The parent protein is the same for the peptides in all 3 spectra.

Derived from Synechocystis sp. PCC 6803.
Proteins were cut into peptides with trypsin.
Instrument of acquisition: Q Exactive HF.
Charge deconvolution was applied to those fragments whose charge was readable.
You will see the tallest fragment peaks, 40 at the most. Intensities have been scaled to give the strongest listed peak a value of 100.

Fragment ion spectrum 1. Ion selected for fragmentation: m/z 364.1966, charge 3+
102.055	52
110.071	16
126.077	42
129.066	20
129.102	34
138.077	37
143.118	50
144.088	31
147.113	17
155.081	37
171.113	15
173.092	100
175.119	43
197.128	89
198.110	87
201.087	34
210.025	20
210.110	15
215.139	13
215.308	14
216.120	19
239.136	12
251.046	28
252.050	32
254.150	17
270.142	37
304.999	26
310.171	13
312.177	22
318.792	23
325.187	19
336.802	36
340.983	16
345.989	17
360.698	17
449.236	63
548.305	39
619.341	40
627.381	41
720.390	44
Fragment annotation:
- a_2, 173.092
- y_3, 449.236
- imm. E, 102.055
- y_6, 720.390
- y_1, 175.119
- y_5, 619.341
- y_4, 548.305
- b_2, 201.087
- y_2, 312.177
- y_6^2+, 360.698
- imm. H, 110.071
- y_5^2+, 310.171
Candidate: AEGLTAVHHR
Reliability: 0.99

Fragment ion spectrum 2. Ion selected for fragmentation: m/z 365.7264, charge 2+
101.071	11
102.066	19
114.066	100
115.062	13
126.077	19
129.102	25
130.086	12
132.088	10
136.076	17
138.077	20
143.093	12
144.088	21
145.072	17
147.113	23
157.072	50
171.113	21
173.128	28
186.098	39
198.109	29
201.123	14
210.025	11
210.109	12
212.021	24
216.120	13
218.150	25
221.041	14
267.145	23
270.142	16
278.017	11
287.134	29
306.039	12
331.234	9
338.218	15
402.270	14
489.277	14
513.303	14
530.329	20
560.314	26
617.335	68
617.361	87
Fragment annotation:
- y_6, 617.361
- int(SQA), 287.134
- a_2, 173.128
- y_1-H2O, 129.102
- y_2, 218.150
- y_1, 147.113
- y_5, 530.329
- b_2, 201.123
- y_4, 402.270
- b_5, 513.303
- y_1-NH3, 130.086
- imm. Q, 101.071
- y_3, 331.234
Candidate: LSQAIAK
Reliability: 0.99

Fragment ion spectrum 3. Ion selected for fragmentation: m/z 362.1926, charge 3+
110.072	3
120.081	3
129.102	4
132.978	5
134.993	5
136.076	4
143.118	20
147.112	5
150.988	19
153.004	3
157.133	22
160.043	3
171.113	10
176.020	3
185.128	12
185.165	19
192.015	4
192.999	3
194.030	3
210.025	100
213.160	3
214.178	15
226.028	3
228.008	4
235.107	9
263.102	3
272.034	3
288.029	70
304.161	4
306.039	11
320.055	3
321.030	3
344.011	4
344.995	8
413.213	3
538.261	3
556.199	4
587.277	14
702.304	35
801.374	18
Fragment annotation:
- y_6, 702.304
- a_2, 143.118
- y_7, 801.374
- y_5, 587.277
- b_2, 171.113
- y_1, 147.112
- y_1-H2O, 129.102
- y_3, 413.213
- imm. H, 110.072
Candidate: VALVDSSHEK
Reliability: 0.99

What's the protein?
Diflavin flavoprotein A 1 (dfa1, Q55393).

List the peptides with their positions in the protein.
VALVDSSHEK (58-67), LSQAIAK (279-285), AEGLTAVHHR (558-567).

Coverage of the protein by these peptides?
27 of 573 residues (5%).